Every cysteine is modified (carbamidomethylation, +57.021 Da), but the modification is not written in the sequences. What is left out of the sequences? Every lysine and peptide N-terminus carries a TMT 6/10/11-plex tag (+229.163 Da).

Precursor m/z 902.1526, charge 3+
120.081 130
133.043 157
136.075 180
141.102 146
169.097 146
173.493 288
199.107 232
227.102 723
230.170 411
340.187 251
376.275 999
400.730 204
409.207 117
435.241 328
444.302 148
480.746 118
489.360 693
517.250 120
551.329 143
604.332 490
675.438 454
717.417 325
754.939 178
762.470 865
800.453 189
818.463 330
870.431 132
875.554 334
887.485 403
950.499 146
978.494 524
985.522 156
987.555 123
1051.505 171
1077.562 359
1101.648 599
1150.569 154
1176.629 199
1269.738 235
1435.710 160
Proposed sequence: TLCLTCVVSGDPAPEISWLK
Probability correct: 0.99
Could also be: none close
Formula: C115[13C]8H200N26[15N]2O35S2 | Calculated mass: 2703.4381 Da | Precursor error: -0.8 ppm | Matched intensity: 78% | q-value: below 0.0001 | Precursor neutral mass: 2703.436 Da
Fragment assignments:
| m/z | ion |
|---|---|
| 376.28 | y1 |
| 762.47 | y4 |
| 227.10 | internal-PE |
| 489.36 | y2 |
| 1101.65 | y7 |
| 978.49 | b6 |
| 604.33 | b3 |
| 675.44 | y3 |
| 230.17 | whole tag |
| 1077.56 | b7 |
| 875.55 | y5 |
| 818.46 | b5 |
| 717.42 | b4 |
| 340.19 | internal-PEI |
| 1269.74 | y9 |
| 199.11 | internal-PE-CO |
| 1176.63 | b8 |
| 800.45 | b5-H2O |
| 1435.71 | b11 |
| 133.04 | imm(C(cam)) |
| 985.52 | y16-H2O^2 |
| 444.30 | b2 |
| 141.10 | internal-PA-CO |
| 169.10 | internal-PA |
| 950.50 | a6 |
| 551.33 | y7^2 |

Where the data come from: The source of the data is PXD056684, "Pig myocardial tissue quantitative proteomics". Origin (species): Sus scrofa domesticus. Experimental condition: strain: Large White; material: myocardial tissue. The peptides come from proteins digested with trypsin. Acquisition details: instrument Orbitrap Fusion, fragmentation HCD.